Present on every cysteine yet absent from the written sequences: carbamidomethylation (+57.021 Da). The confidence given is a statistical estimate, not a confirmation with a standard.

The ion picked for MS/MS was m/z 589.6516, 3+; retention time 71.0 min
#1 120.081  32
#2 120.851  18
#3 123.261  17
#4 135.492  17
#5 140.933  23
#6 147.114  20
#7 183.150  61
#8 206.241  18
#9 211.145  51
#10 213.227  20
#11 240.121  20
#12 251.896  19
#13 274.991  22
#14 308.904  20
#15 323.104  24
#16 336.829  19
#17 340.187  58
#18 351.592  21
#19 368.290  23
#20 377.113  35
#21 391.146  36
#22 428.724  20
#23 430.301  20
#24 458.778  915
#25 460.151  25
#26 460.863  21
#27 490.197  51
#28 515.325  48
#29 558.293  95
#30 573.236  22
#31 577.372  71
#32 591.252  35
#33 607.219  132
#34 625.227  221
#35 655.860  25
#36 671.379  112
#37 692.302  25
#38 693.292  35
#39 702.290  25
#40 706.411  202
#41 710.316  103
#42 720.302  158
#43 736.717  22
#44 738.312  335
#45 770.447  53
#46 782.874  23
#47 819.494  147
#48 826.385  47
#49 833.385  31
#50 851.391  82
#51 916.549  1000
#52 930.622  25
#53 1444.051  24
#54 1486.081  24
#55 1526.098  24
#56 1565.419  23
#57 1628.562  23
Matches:
1. FTCSEIIPLEFAIVK (very high)
Chemical formula: C83H131N17O23S
Share of listed intensity explained: 83%
Bonds covered: 8 of 14
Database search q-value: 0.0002
Species: Schizosaccharomyces pombe
Peak labels:
120.081  imm F
147.114  y1
183.150  internal IP-CO
211.145  internal IP
340.187  internal PLE
377.113  internal CSE
391.146  b3-H2O
430.301  y4
458.778  y8 2+
490.197  internal CSEI
515.325  y9 2+
558.293  internal PLEFA
577.372  y5
607.219  b5-H2O
625.227  b5
671.379  y12-NH3 2+
706.411  y6
710.316  a6
720.302  b6-H2O
738.312  b6
819.494  y7
833.385  b7-H2O
851.391  b7
916.549  y8

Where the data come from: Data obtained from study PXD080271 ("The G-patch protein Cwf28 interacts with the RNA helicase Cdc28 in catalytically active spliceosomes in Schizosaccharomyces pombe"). Origin (species): Schizosaccharomyces pombe. Recorded for this sample: strain: h- cwf28-TAP::KanMX4; genotype: Cwf28 C-terminally TAP-tagged; material: tandem affinity purification eluate from cells; treatment: bait: Cwf28-TAP; medium: YE + 5S, 32 °C; extract: tandem affinity purification, tryptic digest. The protease here was trypsin. Precursors were fragmented using HCD; instrument: LTQ Orbitrap Elite.